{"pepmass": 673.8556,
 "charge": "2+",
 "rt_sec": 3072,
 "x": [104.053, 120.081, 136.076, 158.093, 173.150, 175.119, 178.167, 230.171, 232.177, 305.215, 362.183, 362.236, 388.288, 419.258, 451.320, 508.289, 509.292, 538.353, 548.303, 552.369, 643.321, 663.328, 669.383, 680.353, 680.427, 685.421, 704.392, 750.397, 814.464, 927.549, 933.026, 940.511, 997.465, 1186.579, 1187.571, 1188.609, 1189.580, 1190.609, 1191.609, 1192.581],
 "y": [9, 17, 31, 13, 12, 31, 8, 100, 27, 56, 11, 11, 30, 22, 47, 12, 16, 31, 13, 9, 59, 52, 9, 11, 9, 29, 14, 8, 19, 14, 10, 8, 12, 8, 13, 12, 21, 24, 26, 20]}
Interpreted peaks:
- 175.119: y1 +R
- 643.321: y5
- 362.236: b1 +[TMTpro]-G
- 704.392: b4 +IND
- 158.093: y1-NH3
- 362.183: y3-NH3
- 120.081: immonium F
- 136.076: immonium Y
- 305.215: tag ion
Candidates, best first:
* [TMTpro]-GINDTYFGR (90%)
PTMs: a TMTpro tag on the N-terminus | Calculated mass: 1345.6951 Da | Explained intensity: 27% | Bonds covered: 3 of 8 | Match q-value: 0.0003 | Measured neutral mass: 1345.697 Da
Probably mixed in: [TMTpro]-NEDK[TMTpro]LEFSK[TMTpro] (3+), giving y1 451.320, y2 538.353, b2 548.303, b3 663.328, y3 685.421, y4 814.464, y5 927.549

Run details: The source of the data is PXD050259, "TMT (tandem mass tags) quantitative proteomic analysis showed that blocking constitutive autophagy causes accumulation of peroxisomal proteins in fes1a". Sample origin: Arabidopsis thaliana. Conditions of this sample: material: seedlings; medium: MS solid medium. Peptides were produced with trypsin as the protease. How were the spectra acquired? On Q Exactive HF, using HCD.